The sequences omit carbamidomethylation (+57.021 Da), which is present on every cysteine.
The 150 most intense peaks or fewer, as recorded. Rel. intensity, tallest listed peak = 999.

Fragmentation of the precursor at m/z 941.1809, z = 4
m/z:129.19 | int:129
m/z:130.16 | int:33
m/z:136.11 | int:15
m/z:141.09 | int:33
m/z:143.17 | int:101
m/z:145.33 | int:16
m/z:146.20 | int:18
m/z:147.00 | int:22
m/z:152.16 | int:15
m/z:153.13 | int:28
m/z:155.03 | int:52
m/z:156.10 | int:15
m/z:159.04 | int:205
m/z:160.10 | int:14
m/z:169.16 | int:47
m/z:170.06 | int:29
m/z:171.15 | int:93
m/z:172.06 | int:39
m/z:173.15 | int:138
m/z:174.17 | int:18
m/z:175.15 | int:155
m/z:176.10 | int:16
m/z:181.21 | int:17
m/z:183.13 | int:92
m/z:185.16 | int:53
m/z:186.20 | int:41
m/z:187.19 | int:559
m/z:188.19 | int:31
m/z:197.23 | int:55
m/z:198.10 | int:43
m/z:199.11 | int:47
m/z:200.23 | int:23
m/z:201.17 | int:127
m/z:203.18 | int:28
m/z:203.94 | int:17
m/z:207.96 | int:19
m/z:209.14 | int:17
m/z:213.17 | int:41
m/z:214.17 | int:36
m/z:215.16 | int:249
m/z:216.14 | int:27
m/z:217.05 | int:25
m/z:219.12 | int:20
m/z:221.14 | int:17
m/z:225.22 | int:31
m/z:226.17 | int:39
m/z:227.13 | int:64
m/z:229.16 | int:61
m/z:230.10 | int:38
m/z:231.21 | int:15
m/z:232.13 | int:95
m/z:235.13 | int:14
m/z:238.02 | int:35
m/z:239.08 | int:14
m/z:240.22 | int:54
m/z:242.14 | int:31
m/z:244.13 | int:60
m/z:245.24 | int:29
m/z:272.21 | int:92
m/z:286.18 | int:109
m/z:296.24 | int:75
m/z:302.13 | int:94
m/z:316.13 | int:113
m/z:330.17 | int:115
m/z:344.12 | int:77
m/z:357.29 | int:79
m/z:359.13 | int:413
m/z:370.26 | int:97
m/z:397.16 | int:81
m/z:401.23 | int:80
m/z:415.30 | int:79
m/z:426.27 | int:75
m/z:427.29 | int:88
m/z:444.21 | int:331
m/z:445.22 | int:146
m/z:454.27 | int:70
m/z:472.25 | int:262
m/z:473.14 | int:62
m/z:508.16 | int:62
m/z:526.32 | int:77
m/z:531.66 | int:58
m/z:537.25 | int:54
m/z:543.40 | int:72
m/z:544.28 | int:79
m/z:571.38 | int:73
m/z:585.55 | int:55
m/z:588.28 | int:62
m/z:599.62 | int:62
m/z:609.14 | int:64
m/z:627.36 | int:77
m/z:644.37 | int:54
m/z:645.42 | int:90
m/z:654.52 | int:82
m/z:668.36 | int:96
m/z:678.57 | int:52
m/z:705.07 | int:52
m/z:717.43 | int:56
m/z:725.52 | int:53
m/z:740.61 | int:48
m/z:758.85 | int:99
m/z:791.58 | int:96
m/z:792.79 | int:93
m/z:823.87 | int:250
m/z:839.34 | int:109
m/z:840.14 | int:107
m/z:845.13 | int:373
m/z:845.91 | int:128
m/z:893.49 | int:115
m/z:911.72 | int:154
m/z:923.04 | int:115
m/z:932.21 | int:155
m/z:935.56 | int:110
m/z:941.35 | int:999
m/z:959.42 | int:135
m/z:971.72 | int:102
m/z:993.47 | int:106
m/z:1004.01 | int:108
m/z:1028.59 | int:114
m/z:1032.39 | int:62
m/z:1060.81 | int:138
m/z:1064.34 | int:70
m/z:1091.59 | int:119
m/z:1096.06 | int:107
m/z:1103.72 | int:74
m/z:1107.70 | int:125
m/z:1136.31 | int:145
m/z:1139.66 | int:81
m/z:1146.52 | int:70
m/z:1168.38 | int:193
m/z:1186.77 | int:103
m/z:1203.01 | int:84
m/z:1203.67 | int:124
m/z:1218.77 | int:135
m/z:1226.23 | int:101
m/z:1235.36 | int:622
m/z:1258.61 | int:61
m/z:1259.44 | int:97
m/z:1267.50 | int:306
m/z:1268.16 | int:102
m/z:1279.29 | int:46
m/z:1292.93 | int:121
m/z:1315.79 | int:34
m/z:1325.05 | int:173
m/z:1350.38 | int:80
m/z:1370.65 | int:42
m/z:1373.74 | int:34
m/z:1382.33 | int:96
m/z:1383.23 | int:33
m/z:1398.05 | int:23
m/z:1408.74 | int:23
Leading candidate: DADGIVTLTLDDPTGSANVM(ox)NEHYKESM(ox)HNAVER - 0.99
PTMs: oxidation on M20 and oxidation on M28
Molecular formula: C155H245N45O60S2
Theoretical neutral mass: 3760.6945 Da
Intensity explained: 29%
Cleavages seen: 15 of 33
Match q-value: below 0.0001
From protein: 3-hydroxyacyl-CoA dehydrogenase (MSMEG_5720, A0R465)
Stretches of unproven order: D1-A2, V6-L10, A17-N21, H23-E26, S27-H29, N30-E33
Fragment ions: 136.11 (immonium Y) | 159.04 (a2) | 169.16 (b2-H2O) | 175.15 (y1) | 187.19 (b2) | 286.18 (y2-H2O or b6++) | 302.13 (b3) | 359.13 (b4) | 444.21 (a5 or b9++) | 472.25 (b5) | 473.14 (b5 iso1) | 588.28 (y5) | 644.37 (a7) | 758.85 (y12++) | 823.87 (y13++) | 845.13 (y22+++) | 959.42 (y8) | 1096.06 (y18++) | 1139.66 (y19++) | 1168.38 (y20++) | 1218.77 (y21++) | 1267.50 (y22++) | 1382.33 (y24++)

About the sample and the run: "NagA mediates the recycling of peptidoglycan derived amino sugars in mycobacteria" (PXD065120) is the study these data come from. organism=Mycolicibacterium smegmatis. The sample: material: whole cells; medium: Middlebrook 7H9; time: mid-exponential phase (OD600 0.8); genotype: wild type. The peptides result from digestion with trypsin. Analysis was carried out on Orbitrap Fusion. Fragment masses are of low resolution, good to about 0.5 m/z.